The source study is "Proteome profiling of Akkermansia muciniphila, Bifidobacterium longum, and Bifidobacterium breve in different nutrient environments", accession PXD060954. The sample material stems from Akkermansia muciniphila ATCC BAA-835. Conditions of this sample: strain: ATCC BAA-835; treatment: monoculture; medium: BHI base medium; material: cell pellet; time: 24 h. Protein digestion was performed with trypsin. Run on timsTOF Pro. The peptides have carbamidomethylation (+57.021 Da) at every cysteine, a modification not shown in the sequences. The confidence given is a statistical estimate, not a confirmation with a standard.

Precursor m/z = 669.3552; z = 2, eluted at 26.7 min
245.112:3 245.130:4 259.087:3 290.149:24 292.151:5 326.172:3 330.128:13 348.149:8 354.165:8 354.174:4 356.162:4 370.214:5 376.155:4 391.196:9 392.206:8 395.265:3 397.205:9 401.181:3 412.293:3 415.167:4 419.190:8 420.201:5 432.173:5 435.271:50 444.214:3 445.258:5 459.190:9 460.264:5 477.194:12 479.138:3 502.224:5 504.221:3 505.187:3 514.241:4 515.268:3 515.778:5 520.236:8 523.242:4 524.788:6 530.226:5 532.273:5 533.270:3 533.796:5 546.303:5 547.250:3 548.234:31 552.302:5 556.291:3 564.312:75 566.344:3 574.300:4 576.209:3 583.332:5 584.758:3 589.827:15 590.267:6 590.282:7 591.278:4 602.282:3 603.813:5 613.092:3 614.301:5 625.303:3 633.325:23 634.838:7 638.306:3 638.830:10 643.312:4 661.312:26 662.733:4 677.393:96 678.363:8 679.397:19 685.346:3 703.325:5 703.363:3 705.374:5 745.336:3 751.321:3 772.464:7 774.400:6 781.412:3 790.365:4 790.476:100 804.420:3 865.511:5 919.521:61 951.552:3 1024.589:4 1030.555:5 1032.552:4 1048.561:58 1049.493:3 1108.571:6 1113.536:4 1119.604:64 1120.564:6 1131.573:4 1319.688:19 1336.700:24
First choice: AFAEEILEFIR, almost certain, 99%
Modifications: none
Molecular formula: C63H96N14O18
Explained intensity: 65%
Bond coverage: 7 of 10
Protein match: Anaerobic ribonucleoside-triphosphate reductase (Amuc_0862, B2UQG0)
Organism: Akkermansia muciniphila
Order not shown by the fragments: A1-F2, F9-R11
Annotated peaks: 290.149 = b(3); 330.128 = AEE internal; 391.196 = a(4); 401.181 = b(4)-H2O; 419.190 = b(4); 435.271 = y(3); 460.264 = y(7) 2+; 477.194 = FAEE internal; 515.778 = y(8)-H2O 2+; 520.236 = a(5); 524.788 = y(8) 2+; 530.226 = b(5)-H2O; 546.303 = y(4)-H2O; 548.234 = b(5); 564.312 = y(4); 633.325 = a(6); 643.312 = b(6)-H2O; 661.312 = b(6); 677.393 = y(5); 772.464 = y(6)-H2O; 774.400 = b(7); 790.476 = y(6); 919.521 = y(7); 1030.555 = y(8)-H2O; 1048.561 = y(8); 1119.604 = y(9)